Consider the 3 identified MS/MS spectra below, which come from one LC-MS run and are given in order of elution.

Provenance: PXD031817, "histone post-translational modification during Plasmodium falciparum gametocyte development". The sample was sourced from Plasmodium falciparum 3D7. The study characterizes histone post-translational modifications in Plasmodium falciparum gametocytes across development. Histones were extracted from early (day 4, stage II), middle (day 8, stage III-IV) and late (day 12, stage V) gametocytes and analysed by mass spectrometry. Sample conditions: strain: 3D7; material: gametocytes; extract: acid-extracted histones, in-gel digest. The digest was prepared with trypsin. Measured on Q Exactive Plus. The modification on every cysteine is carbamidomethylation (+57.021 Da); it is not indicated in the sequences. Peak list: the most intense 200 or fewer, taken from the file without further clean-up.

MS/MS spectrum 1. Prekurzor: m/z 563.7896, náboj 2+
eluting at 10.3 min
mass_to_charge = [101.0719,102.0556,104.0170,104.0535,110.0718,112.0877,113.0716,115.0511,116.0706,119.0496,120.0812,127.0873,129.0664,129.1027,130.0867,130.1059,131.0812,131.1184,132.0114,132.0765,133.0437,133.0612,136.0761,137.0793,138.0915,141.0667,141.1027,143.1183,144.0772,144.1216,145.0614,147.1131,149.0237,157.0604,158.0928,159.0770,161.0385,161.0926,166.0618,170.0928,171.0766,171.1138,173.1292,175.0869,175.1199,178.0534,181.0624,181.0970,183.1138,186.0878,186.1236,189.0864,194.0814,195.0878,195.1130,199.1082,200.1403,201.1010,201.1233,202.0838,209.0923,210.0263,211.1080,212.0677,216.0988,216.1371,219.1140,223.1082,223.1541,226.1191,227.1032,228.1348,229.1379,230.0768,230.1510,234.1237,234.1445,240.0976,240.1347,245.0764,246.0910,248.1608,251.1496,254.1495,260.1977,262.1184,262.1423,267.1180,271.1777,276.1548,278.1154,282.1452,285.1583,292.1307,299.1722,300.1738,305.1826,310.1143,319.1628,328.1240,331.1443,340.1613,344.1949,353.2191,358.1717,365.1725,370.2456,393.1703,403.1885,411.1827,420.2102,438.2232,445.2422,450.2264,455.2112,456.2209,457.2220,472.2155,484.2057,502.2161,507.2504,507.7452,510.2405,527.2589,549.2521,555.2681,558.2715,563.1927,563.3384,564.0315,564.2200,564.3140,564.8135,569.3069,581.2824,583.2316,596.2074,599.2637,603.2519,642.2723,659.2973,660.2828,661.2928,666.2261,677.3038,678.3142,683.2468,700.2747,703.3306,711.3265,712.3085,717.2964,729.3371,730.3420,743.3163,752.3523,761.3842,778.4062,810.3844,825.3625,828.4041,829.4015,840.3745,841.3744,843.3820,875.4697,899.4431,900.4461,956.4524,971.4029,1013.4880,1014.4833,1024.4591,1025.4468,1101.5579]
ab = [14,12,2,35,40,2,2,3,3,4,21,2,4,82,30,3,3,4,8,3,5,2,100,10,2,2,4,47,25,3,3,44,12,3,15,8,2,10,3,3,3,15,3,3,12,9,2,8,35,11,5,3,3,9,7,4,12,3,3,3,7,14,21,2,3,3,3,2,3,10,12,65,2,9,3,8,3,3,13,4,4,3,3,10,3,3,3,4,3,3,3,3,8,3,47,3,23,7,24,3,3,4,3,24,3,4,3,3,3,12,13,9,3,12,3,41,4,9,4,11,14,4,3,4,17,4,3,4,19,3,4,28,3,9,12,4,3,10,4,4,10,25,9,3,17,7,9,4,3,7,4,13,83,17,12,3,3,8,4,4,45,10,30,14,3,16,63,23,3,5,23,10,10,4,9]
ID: LNAVCIHGDK (prob. 0.99)
Modified residues: only the fixed ones; Formula: C47H79N15O15S; Monoisotopic mass: 1125.5601 Da; Mass error: +4.1 ppm; Bonds covered: 9 of 9; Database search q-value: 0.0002; Protein: RNA helicase (PF3D7_0810600, Q8IAU1)
Peaks accounted for:
ion	m/z
y1	147.1131
y2	262.1423
y3	319.1628
y4	456.2209
y5	569.3069
y5++	285.1583
y6	729.3371
y6++	365.1725
y7	828.4041
y8	899.4431
y8++	450.2264
y9	1013.4880
y9++	507.2504
b2	228.1348
b3	299.1722
b5	558.2715
y1-H2O	129.1027
y1-NH3	130.0867
y5-H2O++	276.1548
y6-H2O	711.3265
y6-NH3	712.3085
b2-NH3	211.1080
b3-NH3	282.1452
a2	200.1403
a3	271.1777
int. HGD	310.1143
int. AVC	331.1443
int. CIH	411.1827
imm(H)	110.0718
imm(C(cam))	133.0437
y1-H2O 13C	130.1059
b2 13C	229.1379
b3 13C	300.1738
y4 13C	457.2220
y6 13C	730.3420
y7 13C	829.4015
y8 13C	900.4461
y9 13C	1014.4833

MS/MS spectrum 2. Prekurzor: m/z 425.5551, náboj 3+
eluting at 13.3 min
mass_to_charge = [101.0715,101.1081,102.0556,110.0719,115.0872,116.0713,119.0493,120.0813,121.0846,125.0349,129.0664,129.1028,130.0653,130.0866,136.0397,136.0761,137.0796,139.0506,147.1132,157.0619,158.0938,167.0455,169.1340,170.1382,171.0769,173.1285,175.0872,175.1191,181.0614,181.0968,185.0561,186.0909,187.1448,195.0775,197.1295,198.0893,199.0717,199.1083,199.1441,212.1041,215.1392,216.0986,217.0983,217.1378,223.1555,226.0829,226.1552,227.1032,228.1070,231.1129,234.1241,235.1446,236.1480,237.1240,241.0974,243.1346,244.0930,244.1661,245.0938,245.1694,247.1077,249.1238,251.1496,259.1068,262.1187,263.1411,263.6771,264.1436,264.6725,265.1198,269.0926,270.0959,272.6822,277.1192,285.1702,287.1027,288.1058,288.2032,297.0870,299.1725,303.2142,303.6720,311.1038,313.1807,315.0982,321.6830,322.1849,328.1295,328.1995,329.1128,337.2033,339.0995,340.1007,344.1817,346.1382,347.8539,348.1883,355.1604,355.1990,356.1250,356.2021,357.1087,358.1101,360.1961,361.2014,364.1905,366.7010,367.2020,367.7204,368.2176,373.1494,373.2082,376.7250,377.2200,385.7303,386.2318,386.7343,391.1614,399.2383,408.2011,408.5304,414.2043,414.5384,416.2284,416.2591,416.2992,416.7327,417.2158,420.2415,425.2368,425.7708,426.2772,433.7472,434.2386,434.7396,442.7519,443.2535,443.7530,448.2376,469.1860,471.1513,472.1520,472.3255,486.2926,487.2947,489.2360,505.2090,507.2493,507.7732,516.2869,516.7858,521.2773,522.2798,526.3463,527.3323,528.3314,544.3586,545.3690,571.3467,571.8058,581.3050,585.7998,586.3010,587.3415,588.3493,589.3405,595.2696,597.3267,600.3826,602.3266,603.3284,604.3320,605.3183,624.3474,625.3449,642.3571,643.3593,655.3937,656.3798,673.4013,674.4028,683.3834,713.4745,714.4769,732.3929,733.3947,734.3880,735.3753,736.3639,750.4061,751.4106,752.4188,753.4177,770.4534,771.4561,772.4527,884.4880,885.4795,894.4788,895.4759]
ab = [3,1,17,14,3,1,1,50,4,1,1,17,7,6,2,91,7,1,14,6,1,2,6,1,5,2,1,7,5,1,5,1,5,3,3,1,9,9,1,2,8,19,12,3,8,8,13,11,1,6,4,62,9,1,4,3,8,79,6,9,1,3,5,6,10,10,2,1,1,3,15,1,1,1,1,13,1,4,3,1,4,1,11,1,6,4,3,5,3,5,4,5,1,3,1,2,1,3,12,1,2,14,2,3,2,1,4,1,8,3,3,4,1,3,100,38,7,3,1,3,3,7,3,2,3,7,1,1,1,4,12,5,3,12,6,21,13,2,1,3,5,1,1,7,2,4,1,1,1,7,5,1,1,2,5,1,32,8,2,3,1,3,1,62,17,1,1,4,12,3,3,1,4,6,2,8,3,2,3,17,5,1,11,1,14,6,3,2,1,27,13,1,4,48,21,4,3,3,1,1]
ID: NEFNPEQLRK (prob. 0.99)
Modified residues: none; Formula: C55H87N17O18; Monoisotopic mass: 1273.6415 Da; Mass error: +1.5 ppm; Bonds covered: 8 of 9; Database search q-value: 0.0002; Protein: 60S ribosomal protein L5, putative (PF3D7_1424100, Q8ILL3)
Peaks accounted for:
ion	m/z
y1	147.1132
y2	303.2142
y3	416.2992
y4	544.3586
y4++	272.6822
y5	673.4013
y5++	337.2033
y6	770.4534
y6++	385.7303
y7++	442.7519
y8++	516.2869
b2	244.0930
b3	391.1614
b4	505.2090
y1-H2O	129.1028
y1-NH3	130.0866
y4-H2O	526.3463
y4-NH3	527.3323
y5-H2O	655.3937
y5-NH3	656.3798
y5-H2O++	328.1995
y6-H2O++	376.7250
y6-NH3++	377.2200
y7-H2O++	433.7472
y7-NH3++	434.2386
y8-NH3++	507.7732
y9-H2O++	571.8058
b2-H2O	226.0829
b3-H2O	373.1494
a2	216.0986
int. PEQ	355.1604
int. PEQLR	624.3474
imm(Q)	101.0715
imm(K)	101.1081
imm(E)	102.0556
imm(F)	120.0813
imm(F) 13C	121.0846
y6++ 13C	386.2318
y6++ 13C2	386.7343
y7-NH3++ 13C	434.7396
y7++ 13C	443.2535
y7++ 13C2	443.7530
y8++ 13C	516.7858
y4-NH3 13C	528.3314
int. PEQLR 13C	625.3449
y5 13C	674.4028
y6 13C	771.4561
y6 13C2	772.4527

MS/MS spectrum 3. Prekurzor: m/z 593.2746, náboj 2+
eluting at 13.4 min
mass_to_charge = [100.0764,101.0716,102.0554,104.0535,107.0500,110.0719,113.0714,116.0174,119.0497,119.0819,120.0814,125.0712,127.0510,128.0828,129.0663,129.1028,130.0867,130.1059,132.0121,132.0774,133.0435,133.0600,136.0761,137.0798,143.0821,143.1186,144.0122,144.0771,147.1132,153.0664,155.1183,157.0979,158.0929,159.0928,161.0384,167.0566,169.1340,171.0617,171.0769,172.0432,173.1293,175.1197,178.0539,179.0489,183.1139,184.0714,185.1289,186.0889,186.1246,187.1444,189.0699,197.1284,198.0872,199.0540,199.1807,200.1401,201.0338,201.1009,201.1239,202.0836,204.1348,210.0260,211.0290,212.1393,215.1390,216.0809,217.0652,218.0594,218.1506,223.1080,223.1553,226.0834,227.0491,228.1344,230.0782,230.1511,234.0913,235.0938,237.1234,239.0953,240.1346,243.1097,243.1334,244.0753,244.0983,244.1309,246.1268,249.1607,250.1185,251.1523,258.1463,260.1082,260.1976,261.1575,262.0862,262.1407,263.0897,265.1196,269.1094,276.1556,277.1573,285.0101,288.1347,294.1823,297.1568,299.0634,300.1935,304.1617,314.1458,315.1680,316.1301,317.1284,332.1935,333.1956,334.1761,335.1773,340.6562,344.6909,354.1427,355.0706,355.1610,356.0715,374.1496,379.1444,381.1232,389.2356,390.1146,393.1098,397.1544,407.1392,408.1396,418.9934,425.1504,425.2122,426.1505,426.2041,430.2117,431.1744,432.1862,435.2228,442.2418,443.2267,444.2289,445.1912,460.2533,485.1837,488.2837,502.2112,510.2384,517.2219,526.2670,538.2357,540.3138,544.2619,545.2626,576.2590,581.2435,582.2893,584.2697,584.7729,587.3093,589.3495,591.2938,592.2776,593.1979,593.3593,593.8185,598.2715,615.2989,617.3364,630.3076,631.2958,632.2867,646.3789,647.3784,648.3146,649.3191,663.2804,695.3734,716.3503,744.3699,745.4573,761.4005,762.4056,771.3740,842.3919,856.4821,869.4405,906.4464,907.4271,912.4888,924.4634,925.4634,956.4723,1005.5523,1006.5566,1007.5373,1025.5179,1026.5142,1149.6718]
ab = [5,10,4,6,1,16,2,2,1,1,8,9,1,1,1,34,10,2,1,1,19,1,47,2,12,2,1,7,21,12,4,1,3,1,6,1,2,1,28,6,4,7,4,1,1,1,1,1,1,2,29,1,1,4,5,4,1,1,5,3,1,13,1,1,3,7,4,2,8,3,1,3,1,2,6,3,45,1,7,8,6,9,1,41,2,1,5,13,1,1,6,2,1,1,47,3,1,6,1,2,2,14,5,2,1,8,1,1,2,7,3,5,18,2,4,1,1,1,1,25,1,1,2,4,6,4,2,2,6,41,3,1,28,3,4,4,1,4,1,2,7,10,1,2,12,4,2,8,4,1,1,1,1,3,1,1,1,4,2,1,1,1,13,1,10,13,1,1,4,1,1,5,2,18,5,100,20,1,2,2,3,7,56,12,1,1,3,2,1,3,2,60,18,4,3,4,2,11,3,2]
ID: CTYIGMQNAK (prob. 0.99)
Modified residues: only the fixed ones; Formula: C49H80N14O16S2; Monoisotopic mass: 1184.5318 Da; Mass error: +2.4 ppm; Bonds covered: 9 of 9; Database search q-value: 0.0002; Protein: Choline/ethanolaminephosphotransferase, putative (PF3D7_0628300.1, C6KTB9)
Peaks accounted for:
ion	m/z
y1	147.1132
y2	218.1506
y3	332.1935
y4	460.2533
y5	591.2938
y6	648.3146
y7	761.4005
y8	924.4634
y9	1025.5179
b2	262.0862
b3	425.1504
b4	538.2357
y1-H2O	129.1028
y1-NH3	130.0867
y2-H2O	200.1401
y2-NH3	201.1239
y3-NH3	315.1680
y4-H2O	442.2418
y4-NH3	443.2267
y7-NH3	744.3699
b2-H2O	244.0753
b3-H2O	407.1392
a1	133.0435
a2	234.0913
a3	397.1544
a4	510.2384
p-H2O++	584.2697
int. NA-CO	158.0929
int. NA	186.0889
int. GM	189.0699
int. TY-CO	237.1234
int. QN	243.1097
int. YI-CO	249.1607
int. MQ	260.1082
int. TY	265.1196
int. YI	277.1573
int. QNA	314.1458
int. GMQ	317.1284
int. YIG	334.1761
int. MQN	374.1496
int. IGMQ	430.2117
int. GMQN	431.1744
int. TYIG	435.2228
int. MQNA	445.1912
imm(Q)	101.0716
imm(M)	104.0535
imm(Y)	136.0761
y1-H2O 13C	130.1059
imm(Y) 13C	137.0798
a2 13C	235.0938
b2 13C	263.0897
y3 13C	333.1956
int. YIG 13C	335.1773
b3-H2O 13C	408.1396
b3 13C	426.1505
y4-NH3 13C	444.2289
p-H2O++ 13C	584.7729
y6 13C	649.3191
y7 13C	762.4056
y8 13C	925.4634
y9 13C	1026.5142